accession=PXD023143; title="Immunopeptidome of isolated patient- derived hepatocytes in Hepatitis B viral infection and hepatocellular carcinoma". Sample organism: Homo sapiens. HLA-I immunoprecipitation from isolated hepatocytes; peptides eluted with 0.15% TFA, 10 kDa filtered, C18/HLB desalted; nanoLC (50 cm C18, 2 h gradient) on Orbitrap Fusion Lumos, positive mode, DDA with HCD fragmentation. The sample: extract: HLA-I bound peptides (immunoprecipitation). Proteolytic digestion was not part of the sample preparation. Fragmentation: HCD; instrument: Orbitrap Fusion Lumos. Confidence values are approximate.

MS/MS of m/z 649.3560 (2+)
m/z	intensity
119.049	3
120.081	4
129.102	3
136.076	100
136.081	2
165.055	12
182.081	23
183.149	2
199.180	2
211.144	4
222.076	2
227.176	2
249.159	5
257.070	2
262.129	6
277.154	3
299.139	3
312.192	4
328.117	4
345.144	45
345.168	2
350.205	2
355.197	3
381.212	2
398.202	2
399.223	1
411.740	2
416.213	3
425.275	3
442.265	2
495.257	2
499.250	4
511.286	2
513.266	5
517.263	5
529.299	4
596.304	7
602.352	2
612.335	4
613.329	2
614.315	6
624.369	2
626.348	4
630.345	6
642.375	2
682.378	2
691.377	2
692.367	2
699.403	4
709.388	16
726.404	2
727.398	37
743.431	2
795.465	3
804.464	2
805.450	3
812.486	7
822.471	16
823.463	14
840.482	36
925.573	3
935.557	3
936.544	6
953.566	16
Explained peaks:
y1	182.08
y2	345.14
b2	211.14
b4	425.28
b6	626.35
b7	727.40
b8	840.48
b9	953.57
b7-H2O	709.39
b8-H2O	822.47
b8-NH3	823.46
b9-H2O	935.56
b9-NH3	936.54
a2	183.15
a7	699.40
a8	812.49
a9	925.57
internal LI-CO	199.18
internal LI	227.18
internal IY-CO	249.16
internal IY	277.15
internal PIT	312.19
internal PITS	399.22
internal ITSN	416.21
internal NTLI	442.27
internal PITSN	513.27
internal PITSNT	614.32
Imm-Y	136.08
Proposed sequence: IPITSNTLIYY [very high, 99%]
Modifications: none; Chemical formula: C62H96N12O18; Calculated monoisotopic mass: 1296.6966 Da; Source protein: Caspase recruitment domain-containing protein 8 (CARD8, Q9Y2G2); Location: 313-323; Protein's organism: Homo sapiens; Precursor neutral mass: 1296.697 Da